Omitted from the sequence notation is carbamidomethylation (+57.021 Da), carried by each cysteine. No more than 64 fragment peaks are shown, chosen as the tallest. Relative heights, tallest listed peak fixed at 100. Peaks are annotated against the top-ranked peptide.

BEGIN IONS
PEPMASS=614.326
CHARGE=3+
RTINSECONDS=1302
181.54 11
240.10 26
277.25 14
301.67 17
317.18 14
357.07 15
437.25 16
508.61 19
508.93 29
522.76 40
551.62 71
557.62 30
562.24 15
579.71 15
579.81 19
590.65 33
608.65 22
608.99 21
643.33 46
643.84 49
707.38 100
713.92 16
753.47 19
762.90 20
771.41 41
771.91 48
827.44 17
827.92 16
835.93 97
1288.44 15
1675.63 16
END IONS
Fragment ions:
301.67  y5++
522.76  y9++
643.33  y11++ +QI
707.38  y12++ +K
771.41  y13++ +Q
835.93  y14++ +E
557.62  y14+++
590.65  y15+++ +V
762.90  y13-NH3++
608.65  precursor-NH3+++
643.84  y11++ M+1
771.91  y13++ M+1
What it could be: {"AVEQKQIAQQDAERAR": "90%"}
Modifications: none; Elemental formula: C75H129N27O27; Calculated monoisotopic mass: 1839.9551 Da; Backbone bonds with an ion: 7 of 15; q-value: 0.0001; Species: Chaetomium thermophilum; Measured neutral mass: 1839.956 Da; Order not shown by the fragments: Q6-I7, A8-D11, A12-R16

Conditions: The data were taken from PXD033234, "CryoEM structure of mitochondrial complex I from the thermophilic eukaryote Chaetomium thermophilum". Origin (species): Thermochaetoides thermophila. Digestion protease: trypsin. Setup: Orbitrap Fusion Lumos, HCD.